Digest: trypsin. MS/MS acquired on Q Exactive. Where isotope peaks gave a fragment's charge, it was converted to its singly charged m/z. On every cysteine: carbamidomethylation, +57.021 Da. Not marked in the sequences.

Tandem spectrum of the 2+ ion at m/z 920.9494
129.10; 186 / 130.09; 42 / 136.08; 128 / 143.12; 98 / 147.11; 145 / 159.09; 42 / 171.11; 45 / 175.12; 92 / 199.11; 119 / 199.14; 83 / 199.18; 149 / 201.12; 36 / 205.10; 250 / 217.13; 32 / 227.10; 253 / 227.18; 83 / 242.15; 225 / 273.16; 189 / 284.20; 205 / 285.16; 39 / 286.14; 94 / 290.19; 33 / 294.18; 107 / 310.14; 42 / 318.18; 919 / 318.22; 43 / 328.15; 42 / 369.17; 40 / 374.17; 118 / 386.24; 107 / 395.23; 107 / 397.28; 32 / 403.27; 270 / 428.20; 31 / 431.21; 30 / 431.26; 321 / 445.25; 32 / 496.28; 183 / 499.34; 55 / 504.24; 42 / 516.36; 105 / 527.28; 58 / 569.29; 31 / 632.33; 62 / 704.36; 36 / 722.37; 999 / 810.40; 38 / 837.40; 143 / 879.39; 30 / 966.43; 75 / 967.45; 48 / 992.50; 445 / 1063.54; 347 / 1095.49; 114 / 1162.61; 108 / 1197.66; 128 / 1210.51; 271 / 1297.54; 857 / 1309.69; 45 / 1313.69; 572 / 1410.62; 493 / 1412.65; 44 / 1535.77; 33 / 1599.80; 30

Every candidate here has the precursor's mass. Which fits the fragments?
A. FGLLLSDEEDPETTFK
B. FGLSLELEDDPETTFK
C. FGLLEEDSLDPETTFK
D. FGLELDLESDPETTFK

Best fit: A
The number of matched b and y ions is 14 for A, 8 for B, 10 for C and 8 for D.

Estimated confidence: 0.99
Fragment annotation: 147.11 y1, 294.18 y2, 395.23 y3, 496.28 y4, 722.37 y6, 837.40 y7, 966.43 y8, 1095.49 y9, 1210.51 y10, 1297.54 y11, 1410.62 y12, 205.10 b2, 318.18 b3, 431.26 b4, 129.10 y1-H2O, 130.09 y1-NH3, 704.36 y6-H2O, 290.19 a3, 403.27 a4, 143.12 internal-GL-CO, 171.11 internal-GL, 199.11 internal-PE-CO, 199.18 internal-LL-CO, 201.12 internal-LS, 227.10 internal-PE, 227.18 internal-LL, 284.20 internal-GLL, 310.14 internal-PET-H2O, 328.15 internal-PET, 397.28 internal-GLLL